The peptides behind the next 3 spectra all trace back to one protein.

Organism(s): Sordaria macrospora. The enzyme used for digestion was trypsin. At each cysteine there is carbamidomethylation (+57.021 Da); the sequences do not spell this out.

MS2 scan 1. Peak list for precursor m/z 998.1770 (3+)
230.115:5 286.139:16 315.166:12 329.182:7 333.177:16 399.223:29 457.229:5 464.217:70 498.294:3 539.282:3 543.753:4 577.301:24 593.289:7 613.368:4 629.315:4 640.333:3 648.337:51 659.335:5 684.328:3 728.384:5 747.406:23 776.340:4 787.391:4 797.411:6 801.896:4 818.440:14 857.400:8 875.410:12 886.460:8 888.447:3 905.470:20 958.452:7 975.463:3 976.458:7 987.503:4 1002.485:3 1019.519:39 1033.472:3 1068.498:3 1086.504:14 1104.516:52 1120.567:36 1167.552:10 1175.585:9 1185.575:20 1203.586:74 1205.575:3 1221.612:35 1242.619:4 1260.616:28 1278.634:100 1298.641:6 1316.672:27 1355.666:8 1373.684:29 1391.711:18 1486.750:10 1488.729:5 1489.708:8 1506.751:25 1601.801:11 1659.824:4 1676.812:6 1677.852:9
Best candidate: ESTGTDGKVTGAVIGIDLGTTNSAVAIMEGK
Posterior probability: 99%
Interpreted peaks: y13+ = 1278.63, b13+ = 1203.59, y4+ = 464.22, b12+ = 1104.52, y6+ = 648.34, y10+ = 1019.52, y11+ = 1120.57, y12+ = 1221.61, b15+ = 1373.68, int(IGID) = 399.22, y13-H2O+ = 1260.62, b14+ = 1316.67, y15+ = 1506.75, y5+ = 577.30, y7+ = 747.41, y9+ = 905.47, b13-H2O+ = 1185.58, y14+ = 1391.71, y3+ = 333.18, int(GID) = 286.14, y8+ = 818.44, b12-H2O+ = 1086.50, y3-H2O+ = 315.17, b9+ = 875.41, b17+ = 1601.80, a13+ = 1175.59, y15-NH3+ = 1489.71, b19++ = 886.46, b9-H2O+ = 857.40, b10-H2O+ = 958.45, b13-H2O++ = 593.29, b10+ = 976.46, int(VTGA) = 329.18, y15-H2O+ = 1488.73, int(TGA) = 230.12, y17-NH3+ = 1659.82, b21++ = 987.50, b12-H2O++ = 543.75, b8+ = 776.34, y9-NH3+ = 888.45, y10-NH3+ = 1002.49, b11+ = 1033.47

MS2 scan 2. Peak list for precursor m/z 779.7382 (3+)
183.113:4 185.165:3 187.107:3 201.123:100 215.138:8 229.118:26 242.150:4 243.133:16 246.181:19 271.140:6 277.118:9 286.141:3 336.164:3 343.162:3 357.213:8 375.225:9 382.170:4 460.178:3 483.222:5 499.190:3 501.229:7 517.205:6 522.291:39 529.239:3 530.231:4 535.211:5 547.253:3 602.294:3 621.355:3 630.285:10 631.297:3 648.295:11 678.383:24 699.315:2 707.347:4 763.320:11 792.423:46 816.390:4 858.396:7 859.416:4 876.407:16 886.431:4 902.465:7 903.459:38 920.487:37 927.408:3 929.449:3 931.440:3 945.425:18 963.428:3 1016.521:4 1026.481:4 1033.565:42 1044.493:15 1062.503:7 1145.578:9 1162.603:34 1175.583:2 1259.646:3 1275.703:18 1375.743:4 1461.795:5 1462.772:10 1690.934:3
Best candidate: DLGGGTFDISVLEIQNGVFEVK
Posterior probability: 99%
Interpreted peaks: a2+ = 201.12, y7+ = 792.42, y9+ = 1033.57, y4+ = 522.29, y8-NH3+ = 903.46, y8+ = 920.49, y10+ = 1162.60, b2+ = 229.12, y6+ = 678.38, y2+ = 246.18, y11+ = 1275.70, b10-H2O+ = 945.43, b9+ = 876.41, int(LE) = 243.13, b11-H2O+ = 1044.49, b7+ = 648.30, b8+ = 763.32, b7-H2O+ = 630.29, int(FE) = 277.12, y3+ = 375.23, y10-NH3+ = 1145.58, y3-H2O+ = 357.21, int(LE-CO) = 215.14, y8-H2O+ = 902.47, b11+ = 1062.50, b9-H2O+ = 858.40, b6+ = 501.23, int(NGV) = 271.14, b6-H2O+ = 483.22, y13+ = 1461.80, int(IQ) = 242.15, b5-H2O+ = 382.17, b3+ = 286.14, b10+ = 963.43, int(SV) = 187.11, y5+ = 621.36, b4+ = 343.16, b12+ = 1175.58

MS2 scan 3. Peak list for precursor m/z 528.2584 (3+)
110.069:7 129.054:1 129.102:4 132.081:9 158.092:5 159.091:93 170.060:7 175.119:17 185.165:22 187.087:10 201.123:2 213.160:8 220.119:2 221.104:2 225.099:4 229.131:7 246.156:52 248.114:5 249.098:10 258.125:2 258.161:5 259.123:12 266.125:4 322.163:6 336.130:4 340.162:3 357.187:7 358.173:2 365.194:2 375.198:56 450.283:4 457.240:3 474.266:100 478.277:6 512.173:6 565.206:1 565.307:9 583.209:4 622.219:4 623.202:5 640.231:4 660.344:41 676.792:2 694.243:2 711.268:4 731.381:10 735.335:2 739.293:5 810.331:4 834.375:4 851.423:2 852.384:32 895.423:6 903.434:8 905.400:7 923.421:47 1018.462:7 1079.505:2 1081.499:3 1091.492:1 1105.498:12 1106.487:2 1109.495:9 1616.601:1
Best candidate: IVQHSN[Deamidated]GDAWVEAR
Posterior probability: 99%
Interpreted peaks: y4+ = 474.27, Imm-W = 159.09, y3+ = 375.20, y2+ = 246.16, b9+ = 923.42, y5+ = 660.34, b8+ = 852.38, a2+ = 185.17, y1+ = 175.12, y10+ = 1105.50, y6+ = 731.38, b10+ = 1109.50, b5+ = 565.31, y8+ = 903.43, b2+ = 213.16, Imm-H = 110.07, y9+ = 1018.46, y2-NH3+ = 229.13, b9-H2O+ = 905.40, y3-H2O+ = 357.19, y5-NH3++ = 322.16, b4+ = 478.28, a9+ = 895.42, y1-NH3+ = 158.09, a4+ = 450.28, b8-H2O+ = 834.38, int(HS) = 225.10, int(QH) = 266.13, y4-NH3+ = 457.24, a10+ = 1081.50, int(AW) = 258.13, int(VQH) = 365.19, y3-NH3+ = 358.17, y13++ = 735.34, b10-H2O+ = 1091.49

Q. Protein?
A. Iron-sulfur cluster biogenesis chaperone, mitochondrial (SMACR_03781, A0A8S8ZHR6).

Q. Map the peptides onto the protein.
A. ESTGTDGKVTGAVIGIDLGTTNSAVAIMEGK (35-65), IVQHSNGDAWVEAR (136-149), DLGGGTFDISVLEIQNGVFEVK (236-257).

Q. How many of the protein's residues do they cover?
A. Residue count: 67 covered of 669 total (10%).